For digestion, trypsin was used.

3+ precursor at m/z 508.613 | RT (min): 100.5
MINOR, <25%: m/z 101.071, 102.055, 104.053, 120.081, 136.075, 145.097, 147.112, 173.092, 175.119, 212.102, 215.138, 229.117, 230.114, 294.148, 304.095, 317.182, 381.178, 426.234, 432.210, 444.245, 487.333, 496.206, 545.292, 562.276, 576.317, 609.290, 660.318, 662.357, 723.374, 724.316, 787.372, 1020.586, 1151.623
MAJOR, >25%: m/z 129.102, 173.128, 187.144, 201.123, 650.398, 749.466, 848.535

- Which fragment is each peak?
    175.12 y1 +R
  487.33 y4 +ALK
  650.40 y5 +Y
  749.47 y6 +V
  848.54 y7 +V
  1020.59 y8 +D[+57.0215]
  1151.62 y9 +M
  576.32 y9(2+)
  662.36 y11(2+) +TA
  201.12 b2 +TV
  173.13 a2
  145.10 int(TA-28)
  173.09 int(TA)
  304.10 int(MD[+57.0215])
  104.05 imm(M)
  136.08 imm(Y)

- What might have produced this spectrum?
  {"TVTAMD[+57.0215]VVYALKR": "90%"}

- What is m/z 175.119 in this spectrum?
  You are looking at y1 at m/z 175.119, which corresponds to the last residue (R), charge 1+.